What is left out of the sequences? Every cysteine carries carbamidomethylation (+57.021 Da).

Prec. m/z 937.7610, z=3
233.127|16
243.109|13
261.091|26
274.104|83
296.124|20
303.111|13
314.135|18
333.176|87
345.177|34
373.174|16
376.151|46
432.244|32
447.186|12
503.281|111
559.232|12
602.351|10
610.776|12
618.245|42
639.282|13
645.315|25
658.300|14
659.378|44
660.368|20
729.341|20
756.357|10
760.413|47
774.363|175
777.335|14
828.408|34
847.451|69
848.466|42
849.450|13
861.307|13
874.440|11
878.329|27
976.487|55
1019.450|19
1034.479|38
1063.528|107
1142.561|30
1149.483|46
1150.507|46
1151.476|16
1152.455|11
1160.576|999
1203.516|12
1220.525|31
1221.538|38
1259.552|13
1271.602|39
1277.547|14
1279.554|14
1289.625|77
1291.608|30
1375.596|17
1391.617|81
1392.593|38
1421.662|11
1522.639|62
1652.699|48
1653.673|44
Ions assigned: 333.176 is y3 +GEK | 432.244 is y4 +V | 503.281 is y5 +A | 602.351 is y6 +V | 659.378 is y7 +G | 760.413 is y8 +T | 847.451 is y9 +S | 976.487 is y10 +E | 1063.528 is y11 +S | 1160.576 is y12 +P | 1289.625 is y13 +E | 1019.450 is y20++ | 274.104 is b3 +TGD | 373.174 is b4 +V | 645.315 is b7 +SKG | 774.363 is b8 +E | 1034.479 is b10 +PY | 1149.483 is b11 +D | 1220.525 is b12 +A | 610.776 is b12++ | 1277.547 is b13 +G | 639.282 is b13++ | 1391.617 is b14 +N | 1522.639 is b15 +M | 1142.561 is y12-H2O | 1271.602 is y13-H2O | 756.357 is b8-H2O | 1203.516 is b12-NH3 | 1259.552 is b13-H2O | 345.177 is a4 | 243.109 is AGN internal | 261.091 is ME internal | 296.124 is EPS-H2O internal | 303.111 is GNM internal | 314.135 is EPS internal | 376.151 is PYD internal | 447.186 is GEPY internal | 559.232 is PSESTG internal | 1221.538 is b12 iso1
Call: TGDVSKGEPYDAGNMEPSESTGVAVGEK, probability 0.99
Modified residues: none; Precursor error: +2.1 ppm; Cleavages seen: 20 of 27; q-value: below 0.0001; Taxon: Sordaria macrospora; Precursor neutral mass: 2810.261 Da; Residues whose order the peaks leave open: T1-D3, S5-G7, P9-Y10, G26-K28

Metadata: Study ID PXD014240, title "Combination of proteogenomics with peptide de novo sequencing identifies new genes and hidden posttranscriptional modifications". Organism(s): Sordaria macrospora. Recorded for this sample: strain: R19027 (wild type); genotype: wild type; genome: PRJNA391581; material: mycelium; time: 7 days; medium: BMM liquid medium; method: trypsin digestion, pH 8. Proteolysis: trypsin.